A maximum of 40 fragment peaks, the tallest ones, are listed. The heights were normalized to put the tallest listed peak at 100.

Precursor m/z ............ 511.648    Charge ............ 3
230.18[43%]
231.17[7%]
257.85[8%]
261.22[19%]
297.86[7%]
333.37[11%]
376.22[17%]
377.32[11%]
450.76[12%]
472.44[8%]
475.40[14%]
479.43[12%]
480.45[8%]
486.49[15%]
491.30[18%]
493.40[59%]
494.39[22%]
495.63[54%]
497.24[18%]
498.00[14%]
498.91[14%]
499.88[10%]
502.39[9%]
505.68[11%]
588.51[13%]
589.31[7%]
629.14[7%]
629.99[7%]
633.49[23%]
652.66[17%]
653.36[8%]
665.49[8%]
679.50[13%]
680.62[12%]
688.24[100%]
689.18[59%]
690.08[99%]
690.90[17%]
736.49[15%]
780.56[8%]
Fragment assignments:
b3 2+: 257.85
y1: 376.22
b7 2+: 450.76
y2: 475.40
b8 2+: 479.43
a3: 486.49
y9 2+: 588.51
y4: 633.49
y5: 780.56
Likeliest peptide: [TMT6plex]-AGRPAAFGTVK[TMT6plex]
Probability: 0.99
PTMs: a TMT 6/10/11-plex tag on the N-terminus and a TMT 6/10/11-plex tag on K11; Molecular formula: C64[13C]8H119N17[15N]2O17; Theoretical neutral mass: 1531.9240 Da; Matched intensity: 15%; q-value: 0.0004; Protein match: Rho GTPase-activating protein 39 (ARHGAP39, Q9C0H5); Measured neutral mass: 1531.922 Da

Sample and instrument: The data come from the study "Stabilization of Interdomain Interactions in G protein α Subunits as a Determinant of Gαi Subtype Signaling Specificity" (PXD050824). This sample is of Homo sapiens origin. Digest: trypsin. Which instrument and fragmentation? Orbitrap Fusion and CID. Fragment m/z values are accurate only to about 0.5.